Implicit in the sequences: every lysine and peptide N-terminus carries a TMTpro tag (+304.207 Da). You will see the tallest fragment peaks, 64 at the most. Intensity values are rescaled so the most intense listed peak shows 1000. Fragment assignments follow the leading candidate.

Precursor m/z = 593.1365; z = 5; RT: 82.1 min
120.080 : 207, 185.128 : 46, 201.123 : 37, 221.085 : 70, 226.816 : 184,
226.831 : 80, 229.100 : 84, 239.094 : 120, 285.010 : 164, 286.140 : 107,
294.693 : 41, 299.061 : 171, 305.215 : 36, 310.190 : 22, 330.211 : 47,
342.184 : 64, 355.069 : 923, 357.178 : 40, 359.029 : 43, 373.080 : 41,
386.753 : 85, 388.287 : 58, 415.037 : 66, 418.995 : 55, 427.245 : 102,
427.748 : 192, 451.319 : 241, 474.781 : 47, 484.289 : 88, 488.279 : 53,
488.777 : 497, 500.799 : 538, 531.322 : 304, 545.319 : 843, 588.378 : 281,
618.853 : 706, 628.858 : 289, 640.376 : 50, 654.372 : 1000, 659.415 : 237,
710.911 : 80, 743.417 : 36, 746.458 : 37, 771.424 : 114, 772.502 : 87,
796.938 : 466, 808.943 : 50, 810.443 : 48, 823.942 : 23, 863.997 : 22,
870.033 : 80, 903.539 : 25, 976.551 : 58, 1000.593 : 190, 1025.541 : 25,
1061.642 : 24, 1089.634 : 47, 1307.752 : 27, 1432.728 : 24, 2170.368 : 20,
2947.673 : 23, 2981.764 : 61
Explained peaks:
451.319,y1
588.378,y2
294.693,y2^2
659.415,y3
330.211,y3^2
772.502,y4
386.753,y4^2
903.539,y5
1000.593,y6
500.799,y6^2
628.858,y9^2
771.424,y12^2
976.551,b6
488.777,b6^2
1089.634,b7
545.319,b7^2
618.853,b8^2
654.372,b9^2
710.911,b10^2
796.938,b12^2
1061.642,a7
185.128,int(AI)
229.100,int(PM)
286.140,int(IGD)
342.184,int(PML)
357.178,int(AIGD)
120.080,imm F
305.215,tag ion
Peptide candidates:
1. RTNVSNIFAIGDIAGQPMLAHK (almost certain, 99%)
Chemical formula: C119[13C]14H219N33[15N]4O36S
Monoisotopic mass: 2960.6515 Da
Precursor error: -1.8 ppm
Precursor neutral mass: 2960.646 Da
Residues whose order the peaks leave open: R1-N6, G11-D12, A14-Q16

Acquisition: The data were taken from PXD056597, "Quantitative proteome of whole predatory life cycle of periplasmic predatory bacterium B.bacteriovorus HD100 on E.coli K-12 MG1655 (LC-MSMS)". The analysed material came from Bdellovibrio bacteriovorus HD100. Experimental condition: strain: HD100 and K-12 MG1655; material: cell pellet; genotype: wild type; medium: Ca/HEPES buffer. The enzyme used for digestion was trypsin. Instrument: Orbitrap Fusion Lumos.